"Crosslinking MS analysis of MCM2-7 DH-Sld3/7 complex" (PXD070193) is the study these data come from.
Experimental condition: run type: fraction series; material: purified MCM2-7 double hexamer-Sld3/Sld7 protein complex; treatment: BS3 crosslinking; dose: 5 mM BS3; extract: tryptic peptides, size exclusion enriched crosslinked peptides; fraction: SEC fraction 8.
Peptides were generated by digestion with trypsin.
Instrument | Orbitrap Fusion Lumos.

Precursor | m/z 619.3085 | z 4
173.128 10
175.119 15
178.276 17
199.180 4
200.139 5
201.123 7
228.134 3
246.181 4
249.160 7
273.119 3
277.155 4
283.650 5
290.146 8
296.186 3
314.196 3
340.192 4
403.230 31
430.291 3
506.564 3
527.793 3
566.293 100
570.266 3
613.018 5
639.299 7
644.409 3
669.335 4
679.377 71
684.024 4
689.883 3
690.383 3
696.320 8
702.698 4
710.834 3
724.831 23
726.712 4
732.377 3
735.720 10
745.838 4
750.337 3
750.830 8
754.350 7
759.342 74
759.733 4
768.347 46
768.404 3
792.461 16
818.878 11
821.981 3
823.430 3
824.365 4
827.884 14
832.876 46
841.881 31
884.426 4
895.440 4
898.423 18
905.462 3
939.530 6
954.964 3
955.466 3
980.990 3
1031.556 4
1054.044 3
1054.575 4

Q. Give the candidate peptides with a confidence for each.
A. VFDAHVVHQDENGSFLLYIDR
Certainty: very high

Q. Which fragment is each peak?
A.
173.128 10 none
175.119 15 y1
178.276 17 none
199.180 4 none
200.139 5 none
201.123 7 none
228.134 3 none
246.181 4 none
249.160 7 LY-CO internal
273.119 3 y2-NH3
277.155 4 LY internal
283.650 5 y4++
290.146 8 y2
296.186 3 none
314.196 3 none
340.192 4 y5++
403.230 31 y3
430.291 3 none
506.564 3 none
527.793 3 none
566.293 100 y4
570.266 3 b5
613.018 5 none
639.299 7 b11++
644.409 3 none
669.335 4 b6
679.377 71 y5
684.024 4 none
689.883 3 none
690.383 3 none
696.320 8 b12++
702.698 4 none
710.834 3 none
724.831 23 b13++
726.712 4 none
732.377 3 none
735.720 10 none
745.838 4 none
750.337 3 none
750.830 8 none
754.350 7 none
759.342 74 b14-H2O++
759.733 4 none
768.347 46 b14++
768.404 3 b7
792.461 16 y6
818.878 11 none
821.981 3 none
823.430 3 none
824.365 4 none
827.884 14 none
832.876 46 b15-H2O++
841.881 31 b15++
884.426 4 none
895.440 4 none
898.423 18 b16++
905.462 3 b8
939.530 6 y7
954.964 3 b17++
955.466 3 b17++ 13C
980.990 3 none
1031.556 4 none
1054.044 3 none
1054.575 4 none

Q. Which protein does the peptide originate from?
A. 3-isopropylmalate dehydratase (LEU1, P07264), residues 16 to 36.

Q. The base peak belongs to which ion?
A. The ion y4 gives the peak at m/z 566.293; it corresponds to the last 4 residues (YIDR), charge 1+.

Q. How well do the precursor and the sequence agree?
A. Theoretical m/z 619.3079; mass error +0.9 ppm.

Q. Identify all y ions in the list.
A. y1, y2, y3, y4, y5, y6 and y7.